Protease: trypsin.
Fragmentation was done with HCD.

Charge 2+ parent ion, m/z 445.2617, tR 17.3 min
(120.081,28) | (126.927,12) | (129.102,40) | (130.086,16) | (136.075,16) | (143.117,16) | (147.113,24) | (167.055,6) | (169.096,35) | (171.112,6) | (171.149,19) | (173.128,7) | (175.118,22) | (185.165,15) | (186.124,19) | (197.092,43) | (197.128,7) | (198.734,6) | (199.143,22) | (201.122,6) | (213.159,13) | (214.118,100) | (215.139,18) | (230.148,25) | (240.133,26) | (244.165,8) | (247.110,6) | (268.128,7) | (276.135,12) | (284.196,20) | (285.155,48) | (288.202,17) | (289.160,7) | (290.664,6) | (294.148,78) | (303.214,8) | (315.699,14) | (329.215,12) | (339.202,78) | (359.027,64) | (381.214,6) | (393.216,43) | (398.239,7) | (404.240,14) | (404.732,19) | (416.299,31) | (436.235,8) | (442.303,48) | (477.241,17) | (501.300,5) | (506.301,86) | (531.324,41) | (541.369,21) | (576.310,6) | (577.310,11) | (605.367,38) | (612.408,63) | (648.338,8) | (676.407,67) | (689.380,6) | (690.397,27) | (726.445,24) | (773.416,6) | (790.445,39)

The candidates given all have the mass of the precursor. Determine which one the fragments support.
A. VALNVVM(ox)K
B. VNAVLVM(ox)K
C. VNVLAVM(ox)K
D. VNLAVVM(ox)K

Result: B, VNAVLVM(ox)K.

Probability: 0.99
Marked peaks:
129.102	y(1)-H2O
130.086	y(1)-NH3
147.113	y(1)
186.124	a(2)
197.092	b(2)-NH3
214.118	b(2)
230.148	y(2)-CH4SO
268.128	b(3)-NH3
276.135	y(2)-H2O
284.196	internal-AVL
285.155	b(3)
294.148	y(2)
329.215	y(3)-CH4SO
393.216	y(3)
398.239	internal-NAVL
442.303	y(4)-CH4SO
506.301	y(4)
541.369	y(5)-CH4SO
605.367	y(5)
612.408	y(6)-CH4SO
676.407	y(6)
726.445	y(7)-CH4SO
773.416	y(7)-NH3
790.445	y(7)